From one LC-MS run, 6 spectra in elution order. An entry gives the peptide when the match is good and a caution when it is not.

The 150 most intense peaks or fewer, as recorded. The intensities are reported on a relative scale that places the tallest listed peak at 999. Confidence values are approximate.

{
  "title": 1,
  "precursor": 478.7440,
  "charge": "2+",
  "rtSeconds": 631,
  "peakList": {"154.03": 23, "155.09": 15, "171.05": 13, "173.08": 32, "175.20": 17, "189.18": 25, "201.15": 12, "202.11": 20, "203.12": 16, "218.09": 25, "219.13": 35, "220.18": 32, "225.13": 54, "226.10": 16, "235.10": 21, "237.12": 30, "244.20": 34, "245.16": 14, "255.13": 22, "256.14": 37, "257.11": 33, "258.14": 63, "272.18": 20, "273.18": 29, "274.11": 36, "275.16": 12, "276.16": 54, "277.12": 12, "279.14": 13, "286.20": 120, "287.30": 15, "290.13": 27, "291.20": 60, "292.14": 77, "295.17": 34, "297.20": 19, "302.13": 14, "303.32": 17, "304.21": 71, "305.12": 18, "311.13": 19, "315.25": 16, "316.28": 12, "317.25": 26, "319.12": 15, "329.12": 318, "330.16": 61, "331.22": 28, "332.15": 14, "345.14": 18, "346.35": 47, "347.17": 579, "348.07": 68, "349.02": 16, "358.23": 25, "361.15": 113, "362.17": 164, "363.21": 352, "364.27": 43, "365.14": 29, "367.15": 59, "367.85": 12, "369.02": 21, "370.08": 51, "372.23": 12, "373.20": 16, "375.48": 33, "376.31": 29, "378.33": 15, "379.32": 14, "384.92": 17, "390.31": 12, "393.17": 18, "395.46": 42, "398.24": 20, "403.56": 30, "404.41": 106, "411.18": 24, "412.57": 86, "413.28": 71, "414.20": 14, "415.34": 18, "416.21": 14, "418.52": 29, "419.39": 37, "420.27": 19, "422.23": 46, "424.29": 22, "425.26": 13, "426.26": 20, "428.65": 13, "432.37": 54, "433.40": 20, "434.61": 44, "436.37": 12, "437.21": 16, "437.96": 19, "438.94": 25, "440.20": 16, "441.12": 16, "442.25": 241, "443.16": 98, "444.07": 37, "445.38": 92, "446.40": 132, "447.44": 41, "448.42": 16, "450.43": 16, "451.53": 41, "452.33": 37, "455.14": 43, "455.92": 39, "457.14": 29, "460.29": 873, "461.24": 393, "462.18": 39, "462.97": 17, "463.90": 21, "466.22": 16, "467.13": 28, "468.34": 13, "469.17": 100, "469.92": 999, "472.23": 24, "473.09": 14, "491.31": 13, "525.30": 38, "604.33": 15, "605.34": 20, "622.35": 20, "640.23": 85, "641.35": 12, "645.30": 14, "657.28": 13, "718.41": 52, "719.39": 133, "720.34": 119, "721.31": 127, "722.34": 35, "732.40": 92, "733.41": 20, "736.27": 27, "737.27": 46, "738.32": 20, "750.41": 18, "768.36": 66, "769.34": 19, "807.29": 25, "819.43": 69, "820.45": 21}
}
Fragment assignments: 189.18 y2 | 317.25 y3 | 732.40 y7 | 819.43 y8 | 225.13 b2 | 411.18 b4 | 525.30 b5 | 640.23 b6 | 768.36 b7 | 622.35 b6-H2O | 469.92 p-H2O²⁺ | 641.35 b6 M+1 | 733.41 y7 M+1 | 769.34 b7 M+1 | 820.45 y8 M+1
Potential peptides: {"HSSVNDKGL": "90%"}
Modifications: none | Molecular formula: C39H65N13O15 | Mass error: +1.2 ppm | Observed mass: 955.473 Da

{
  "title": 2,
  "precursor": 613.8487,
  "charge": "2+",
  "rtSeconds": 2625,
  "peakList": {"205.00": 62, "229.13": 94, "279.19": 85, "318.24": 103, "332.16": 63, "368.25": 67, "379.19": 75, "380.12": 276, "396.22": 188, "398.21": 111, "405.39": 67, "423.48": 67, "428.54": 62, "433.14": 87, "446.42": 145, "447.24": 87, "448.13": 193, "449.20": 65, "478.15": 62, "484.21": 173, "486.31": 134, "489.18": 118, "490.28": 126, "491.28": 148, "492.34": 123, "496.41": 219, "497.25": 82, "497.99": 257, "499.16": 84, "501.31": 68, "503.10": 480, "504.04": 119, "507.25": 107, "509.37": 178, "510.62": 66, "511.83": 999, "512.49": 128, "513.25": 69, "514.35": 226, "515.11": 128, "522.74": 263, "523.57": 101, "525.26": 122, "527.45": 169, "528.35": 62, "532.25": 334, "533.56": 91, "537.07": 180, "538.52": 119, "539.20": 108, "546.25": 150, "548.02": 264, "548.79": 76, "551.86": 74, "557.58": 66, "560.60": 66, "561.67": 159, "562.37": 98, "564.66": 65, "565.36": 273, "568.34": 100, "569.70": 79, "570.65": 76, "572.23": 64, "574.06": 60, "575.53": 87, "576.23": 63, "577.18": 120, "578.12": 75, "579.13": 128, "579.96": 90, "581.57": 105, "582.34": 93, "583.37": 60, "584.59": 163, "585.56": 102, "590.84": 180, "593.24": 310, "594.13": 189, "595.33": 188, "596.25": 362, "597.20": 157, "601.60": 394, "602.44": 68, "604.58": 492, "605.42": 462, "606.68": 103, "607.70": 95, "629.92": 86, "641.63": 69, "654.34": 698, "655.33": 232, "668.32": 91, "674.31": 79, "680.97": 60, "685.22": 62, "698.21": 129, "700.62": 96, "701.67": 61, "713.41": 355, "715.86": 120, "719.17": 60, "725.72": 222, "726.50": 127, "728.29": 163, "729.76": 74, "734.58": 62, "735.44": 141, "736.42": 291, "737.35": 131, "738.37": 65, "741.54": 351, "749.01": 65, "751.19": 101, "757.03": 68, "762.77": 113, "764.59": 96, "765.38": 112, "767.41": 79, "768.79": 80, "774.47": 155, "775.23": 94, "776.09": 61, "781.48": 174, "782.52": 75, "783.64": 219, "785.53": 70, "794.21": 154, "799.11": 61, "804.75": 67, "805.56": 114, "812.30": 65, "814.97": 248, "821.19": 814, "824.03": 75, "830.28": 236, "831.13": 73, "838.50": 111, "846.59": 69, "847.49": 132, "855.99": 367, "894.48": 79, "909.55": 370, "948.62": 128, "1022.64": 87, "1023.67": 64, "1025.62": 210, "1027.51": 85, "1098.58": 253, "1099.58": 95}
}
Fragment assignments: 205.00 y1 | 318.24 y2 | 713.41 y6 | 1027.51 y9 | 1098.58 y10 | 514.35 b5 | 668.32 b7 | 781.48 b8 | 909.55 b9 | 1022.64 b10 | 511.83 b10²⁺ | 368.25 b4-NH3 | 229.13 a3 | 604.58 p-H2O²⁺ | 782.52 b8 M+1 | 1023.67 b10 M+1 | 1099.58 y10 M+1
Potential peptides: {"KAGKEPGLQIW": "95%"}
Modifications: none | Molecular formula: C57H91N15O15 | Mass error: +0.8 ppm | Observed mass: 1225.683 Da

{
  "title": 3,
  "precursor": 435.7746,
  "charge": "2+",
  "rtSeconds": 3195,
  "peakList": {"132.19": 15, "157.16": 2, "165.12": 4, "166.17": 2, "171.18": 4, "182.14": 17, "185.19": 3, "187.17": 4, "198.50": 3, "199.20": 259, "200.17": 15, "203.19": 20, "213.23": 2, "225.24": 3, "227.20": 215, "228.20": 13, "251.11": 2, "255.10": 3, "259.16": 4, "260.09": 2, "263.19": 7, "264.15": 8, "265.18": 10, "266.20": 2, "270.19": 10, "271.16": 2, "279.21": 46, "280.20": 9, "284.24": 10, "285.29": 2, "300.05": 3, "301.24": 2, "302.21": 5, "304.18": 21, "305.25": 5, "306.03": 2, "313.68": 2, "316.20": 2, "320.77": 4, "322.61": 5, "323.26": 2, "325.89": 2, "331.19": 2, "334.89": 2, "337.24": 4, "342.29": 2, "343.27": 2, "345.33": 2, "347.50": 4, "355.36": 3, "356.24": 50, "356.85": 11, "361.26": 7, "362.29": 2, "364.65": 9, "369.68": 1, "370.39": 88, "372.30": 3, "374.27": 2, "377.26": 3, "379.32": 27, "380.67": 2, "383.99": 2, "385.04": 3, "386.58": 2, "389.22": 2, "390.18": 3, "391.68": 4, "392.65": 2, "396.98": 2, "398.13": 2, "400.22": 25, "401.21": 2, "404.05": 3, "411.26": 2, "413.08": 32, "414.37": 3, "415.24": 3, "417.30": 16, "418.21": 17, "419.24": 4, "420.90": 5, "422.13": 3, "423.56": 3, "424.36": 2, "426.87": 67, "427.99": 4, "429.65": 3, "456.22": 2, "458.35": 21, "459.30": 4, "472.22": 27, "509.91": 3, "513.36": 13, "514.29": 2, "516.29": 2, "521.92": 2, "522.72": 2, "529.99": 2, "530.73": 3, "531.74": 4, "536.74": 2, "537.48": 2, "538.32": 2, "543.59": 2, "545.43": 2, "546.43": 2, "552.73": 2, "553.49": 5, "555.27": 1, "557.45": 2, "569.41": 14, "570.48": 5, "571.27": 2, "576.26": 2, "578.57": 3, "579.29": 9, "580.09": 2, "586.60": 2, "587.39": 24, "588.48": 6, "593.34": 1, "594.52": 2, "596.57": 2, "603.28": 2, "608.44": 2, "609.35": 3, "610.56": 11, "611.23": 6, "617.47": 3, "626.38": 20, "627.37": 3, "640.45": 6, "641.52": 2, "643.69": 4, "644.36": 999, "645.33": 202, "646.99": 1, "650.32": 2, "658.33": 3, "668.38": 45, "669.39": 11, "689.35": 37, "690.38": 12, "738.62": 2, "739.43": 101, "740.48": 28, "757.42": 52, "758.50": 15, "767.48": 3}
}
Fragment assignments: 458.35 y4 | 587.39 y5 | 644.36 y6 | 757.42 y7 | 379.32 y7²⁺ | 227.20 b2 | 668.38 b6 | 739.43 b7 | 626.38 y6-H2O | 199.20 a2 | 370.39 b7²⁺ or y7-H2O²⁺ | 426.87 p-H2O²⁺ | 459.30 y4 M+1 | 588.48 y5 M+1 | 627.37 y6-H2O M+1 | 645.33 y6 M+1 | 669.39 b6 M+1 | 758.50 y7 M+1
Potential peptides: {"LLGERVAL": "99%"}
Modifications: none | Molecular formula: C39H71N11O11 | Mass error: +1.4 ppm | Observed mass: 869.535 Da

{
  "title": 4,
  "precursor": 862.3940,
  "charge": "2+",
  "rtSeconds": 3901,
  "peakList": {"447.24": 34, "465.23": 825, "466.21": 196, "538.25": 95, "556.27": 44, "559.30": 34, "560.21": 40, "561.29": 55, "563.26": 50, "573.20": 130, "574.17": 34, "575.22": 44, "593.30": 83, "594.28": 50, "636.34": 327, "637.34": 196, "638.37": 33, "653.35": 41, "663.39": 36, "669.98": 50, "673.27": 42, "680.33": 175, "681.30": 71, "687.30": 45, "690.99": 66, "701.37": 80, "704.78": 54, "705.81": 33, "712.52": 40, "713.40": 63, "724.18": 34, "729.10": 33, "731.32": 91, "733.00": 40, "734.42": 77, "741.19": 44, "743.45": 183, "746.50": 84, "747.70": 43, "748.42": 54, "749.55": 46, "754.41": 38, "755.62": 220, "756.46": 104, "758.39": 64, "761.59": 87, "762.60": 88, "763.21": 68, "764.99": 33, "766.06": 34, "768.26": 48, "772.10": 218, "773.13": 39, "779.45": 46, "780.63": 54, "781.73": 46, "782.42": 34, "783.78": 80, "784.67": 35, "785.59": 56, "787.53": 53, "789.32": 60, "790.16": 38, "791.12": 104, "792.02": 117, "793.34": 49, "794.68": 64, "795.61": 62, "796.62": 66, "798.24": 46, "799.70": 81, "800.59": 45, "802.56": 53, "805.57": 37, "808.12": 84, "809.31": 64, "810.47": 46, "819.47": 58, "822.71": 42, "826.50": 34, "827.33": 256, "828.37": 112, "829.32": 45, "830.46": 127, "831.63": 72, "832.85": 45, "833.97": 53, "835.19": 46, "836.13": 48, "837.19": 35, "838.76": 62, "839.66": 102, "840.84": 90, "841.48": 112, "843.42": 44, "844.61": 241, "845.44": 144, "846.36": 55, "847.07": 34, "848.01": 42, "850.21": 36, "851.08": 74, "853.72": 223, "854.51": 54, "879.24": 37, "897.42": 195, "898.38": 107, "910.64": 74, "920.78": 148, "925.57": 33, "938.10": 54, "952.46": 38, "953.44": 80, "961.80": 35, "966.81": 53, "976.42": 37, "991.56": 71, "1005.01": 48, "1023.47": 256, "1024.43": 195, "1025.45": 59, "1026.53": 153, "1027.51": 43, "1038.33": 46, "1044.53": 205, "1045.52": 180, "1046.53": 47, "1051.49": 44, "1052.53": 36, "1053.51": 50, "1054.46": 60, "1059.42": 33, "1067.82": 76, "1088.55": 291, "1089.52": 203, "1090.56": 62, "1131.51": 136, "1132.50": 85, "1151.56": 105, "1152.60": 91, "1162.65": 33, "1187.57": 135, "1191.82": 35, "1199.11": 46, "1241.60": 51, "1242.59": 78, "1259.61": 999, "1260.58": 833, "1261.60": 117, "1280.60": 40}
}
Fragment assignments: 465.23 y4 | 593.30 y5 | 680.33 y6 | 827.33 y7 | 1023.47 y9 | 1151.56 y10 | 1280.60 y11 | 573.20 b5 | 701.37 b6 | 897.42 b8 | 1044.53 b9 | 1131.51 b10 | 1259.61 b11 | 447.24 y4-H2O | 575.22 y5-H2O | 556.27 b5-NH3 | 1026.53 b9-H2O | 1241.60 b11-H2O | 1242.59 b11-NH3 | 466.21 y4 M+1 | 574.17 b5 M+1 | 681.30 y6 M+1 | 828.37 y7 M+1 | 898.38 b8 M+1 | 1024.43 y9 M+1 | 1132.50 b10 M+1 | 1152.60 y10 M+1 | 1260.58 b11 M+1
Potential peptides: {"DVNDEKPVFSQPEGY": "99%"}
Modifications: none | Molecular formula: C76H110N18O28 | Mass error: -0.1 ppm | Observed mass: 1722.773 Da

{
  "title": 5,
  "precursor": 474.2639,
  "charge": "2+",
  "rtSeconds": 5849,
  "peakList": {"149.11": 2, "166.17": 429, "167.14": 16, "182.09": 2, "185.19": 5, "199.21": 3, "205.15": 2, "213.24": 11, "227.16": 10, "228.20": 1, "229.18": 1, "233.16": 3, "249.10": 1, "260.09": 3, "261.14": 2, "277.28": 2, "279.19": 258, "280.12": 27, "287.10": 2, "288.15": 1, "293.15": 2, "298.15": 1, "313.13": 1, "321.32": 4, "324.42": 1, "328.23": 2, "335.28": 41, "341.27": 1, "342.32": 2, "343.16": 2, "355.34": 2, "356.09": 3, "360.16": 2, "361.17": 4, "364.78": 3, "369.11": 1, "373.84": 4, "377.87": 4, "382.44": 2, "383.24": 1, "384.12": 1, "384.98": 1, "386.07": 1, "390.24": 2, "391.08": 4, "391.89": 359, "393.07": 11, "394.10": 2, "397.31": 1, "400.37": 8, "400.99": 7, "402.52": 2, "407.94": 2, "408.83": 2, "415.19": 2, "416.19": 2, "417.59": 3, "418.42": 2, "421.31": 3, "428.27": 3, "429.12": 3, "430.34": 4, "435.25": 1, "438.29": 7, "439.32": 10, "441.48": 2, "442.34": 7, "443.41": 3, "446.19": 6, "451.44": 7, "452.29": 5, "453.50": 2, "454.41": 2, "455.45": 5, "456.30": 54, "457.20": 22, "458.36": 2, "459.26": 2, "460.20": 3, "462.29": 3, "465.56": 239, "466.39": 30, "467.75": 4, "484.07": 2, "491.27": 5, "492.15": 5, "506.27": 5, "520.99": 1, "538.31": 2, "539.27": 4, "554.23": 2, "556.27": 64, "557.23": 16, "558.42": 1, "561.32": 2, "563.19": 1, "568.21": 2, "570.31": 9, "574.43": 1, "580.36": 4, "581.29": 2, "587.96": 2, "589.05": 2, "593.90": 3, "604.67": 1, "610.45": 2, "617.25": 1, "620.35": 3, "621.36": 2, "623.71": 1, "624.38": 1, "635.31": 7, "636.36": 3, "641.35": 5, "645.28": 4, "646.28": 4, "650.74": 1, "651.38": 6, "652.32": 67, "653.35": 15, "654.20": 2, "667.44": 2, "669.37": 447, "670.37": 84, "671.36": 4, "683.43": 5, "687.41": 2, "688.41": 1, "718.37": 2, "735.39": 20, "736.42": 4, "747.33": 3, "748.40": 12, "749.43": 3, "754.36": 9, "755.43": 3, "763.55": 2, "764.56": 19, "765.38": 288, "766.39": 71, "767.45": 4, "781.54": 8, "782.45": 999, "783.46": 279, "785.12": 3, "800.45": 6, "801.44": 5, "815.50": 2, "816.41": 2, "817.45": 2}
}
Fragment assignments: 166.17 y1 | 279.19 y2 | 735.39 y6 | 556.27 b5 | 669.37 b6 | 782.45 b7 | 652.32 b6-NH3 | 765.38 b7-NH3 | 465.56 p-H2O²⁺ | 557.23 b5 M+1 | 653.35 b6-NH3 M+1 | 670.37 b6 M+1 | 736.42 y6 M+1 | 766.39 b7-NH3 M+1 | 783.46 b7 M+1
Potential peptides: {"IVDNNILF": "90%"}
Modifications: none | Molecular formula: C44H70N10O13 | Mass error: +0.9 ppm | Observed mass: 946.513 Da

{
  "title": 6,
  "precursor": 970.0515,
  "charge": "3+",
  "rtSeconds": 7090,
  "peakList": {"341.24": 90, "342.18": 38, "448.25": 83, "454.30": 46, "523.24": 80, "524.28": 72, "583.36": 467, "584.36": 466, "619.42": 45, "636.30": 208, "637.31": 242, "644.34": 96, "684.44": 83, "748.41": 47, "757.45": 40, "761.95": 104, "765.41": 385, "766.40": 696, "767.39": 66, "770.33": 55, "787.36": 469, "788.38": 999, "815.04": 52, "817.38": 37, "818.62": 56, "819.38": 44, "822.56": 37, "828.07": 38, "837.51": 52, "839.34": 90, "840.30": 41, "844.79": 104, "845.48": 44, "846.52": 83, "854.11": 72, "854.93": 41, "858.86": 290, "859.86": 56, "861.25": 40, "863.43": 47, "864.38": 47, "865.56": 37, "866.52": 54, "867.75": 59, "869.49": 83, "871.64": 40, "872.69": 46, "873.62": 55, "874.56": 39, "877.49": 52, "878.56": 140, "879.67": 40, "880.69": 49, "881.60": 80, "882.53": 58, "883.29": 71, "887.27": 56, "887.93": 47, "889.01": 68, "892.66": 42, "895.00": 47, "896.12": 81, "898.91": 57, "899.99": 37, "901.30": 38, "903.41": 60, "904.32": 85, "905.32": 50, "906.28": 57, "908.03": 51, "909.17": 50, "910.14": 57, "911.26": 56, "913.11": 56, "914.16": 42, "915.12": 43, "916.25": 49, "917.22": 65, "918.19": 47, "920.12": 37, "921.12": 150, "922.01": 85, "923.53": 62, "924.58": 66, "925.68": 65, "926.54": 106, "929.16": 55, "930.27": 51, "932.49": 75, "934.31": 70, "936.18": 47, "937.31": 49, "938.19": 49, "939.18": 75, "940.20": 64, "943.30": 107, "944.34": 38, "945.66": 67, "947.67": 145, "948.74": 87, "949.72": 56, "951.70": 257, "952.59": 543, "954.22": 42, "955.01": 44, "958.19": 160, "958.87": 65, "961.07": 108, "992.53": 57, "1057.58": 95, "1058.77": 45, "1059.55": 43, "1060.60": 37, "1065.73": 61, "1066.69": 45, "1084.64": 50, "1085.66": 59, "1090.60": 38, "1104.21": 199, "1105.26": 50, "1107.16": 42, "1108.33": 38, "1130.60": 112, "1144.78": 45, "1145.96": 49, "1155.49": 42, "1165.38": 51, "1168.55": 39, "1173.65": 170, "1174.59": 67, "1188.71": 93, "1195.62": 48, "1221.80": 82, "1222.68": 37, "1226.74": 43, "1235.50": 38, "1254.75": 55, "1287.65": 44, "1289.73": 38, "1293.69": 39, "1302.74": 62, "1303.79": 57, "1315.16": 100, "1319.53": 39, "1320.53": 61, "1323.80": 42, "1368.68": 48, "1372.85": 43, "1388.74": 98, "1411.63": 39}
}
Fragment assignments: nothing assigned
Potential peptides: unidentified
Observed mass: 2907.133 Da

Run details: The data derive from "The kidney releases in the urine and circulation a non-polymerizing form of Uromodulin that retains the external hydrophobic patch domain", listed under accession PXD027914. Sampled organism(s): Homo sapiens. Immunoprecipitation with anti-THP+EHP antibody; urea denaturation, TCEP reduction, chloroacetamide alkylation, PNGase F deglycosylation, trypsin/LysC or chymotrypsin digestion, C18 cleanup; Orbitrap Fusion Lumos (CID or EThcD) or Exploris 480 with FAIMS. Recorded for this sample: method: Orbitrap Fusion Lumos, chymotrypsin digest, CID. Protein digestion was performed with chymotrypsin. The fragmentation method was CID. Fragment m/z values are accurate only to about 0.5.